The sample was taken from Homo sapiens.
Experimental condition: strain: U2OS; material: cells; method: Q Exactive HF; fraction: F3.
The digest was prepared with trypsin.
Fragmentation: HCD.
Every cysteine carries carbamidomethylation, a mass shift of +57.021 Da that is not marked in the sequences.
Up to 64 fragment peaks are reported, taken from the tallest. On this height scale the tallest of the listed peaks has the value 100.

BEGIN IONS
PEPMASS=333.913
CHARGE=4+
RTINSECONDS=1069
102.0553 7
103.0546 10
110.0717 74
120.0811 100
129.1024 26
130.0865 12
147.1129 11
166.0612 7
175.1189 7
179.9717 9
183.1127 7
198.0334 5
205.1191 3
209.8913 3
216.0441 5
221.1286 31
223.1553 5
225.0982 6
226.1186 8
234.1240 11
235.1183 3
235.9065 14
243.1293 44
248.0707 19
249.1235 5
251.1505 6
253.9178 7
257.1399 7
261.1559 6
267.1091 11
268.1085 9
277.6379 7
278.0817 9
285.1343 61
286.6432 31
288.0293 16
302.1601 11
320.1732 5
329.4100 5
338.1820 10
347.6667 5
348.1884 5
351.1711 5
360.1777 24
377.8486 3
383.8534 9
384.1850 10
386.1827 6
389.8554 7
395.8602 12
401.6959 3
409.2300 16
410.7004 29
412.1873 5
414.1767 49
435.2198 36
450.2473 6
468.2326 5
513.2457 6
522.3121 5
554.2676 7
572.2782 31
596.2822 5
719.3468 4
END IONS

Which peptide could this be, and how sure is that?
FHEVTFHSSNK [firm, 99%]

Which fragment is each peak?
102.0553 = imm E; 110.0717 = imm H; 120.0811 = imm F; 129.1024 = y1-H2O; 130.0865 = y1-NH3; 147.1129 = y1; 221.1286 = internal TF-CO; 225.0982 = internal HS; 249.1235 = internal TF; 257.1399 = a2; 261.1559 = y2; 267.1091 = internal HE; 277.6379 = y5-H2O^2; 285.1343 = b2; 286.6432 = y5^2; 329.4100 = p-H2O^4; 348.1884 = y3; 351.1711 = y6-H2O^2; 360.1777 = y6^2; 386.1827 = a3; 395.8602 = y10^3; 401.6959 = y7-H2O^2; 410.7004 = y7^2; 414.1767 = b3; 435.2198 = y4; 513.2457 = b4; 554.2676 = y5-H2O; 572.2782 = y5; 596.2822 = b5-H2O; 719.3468 = y6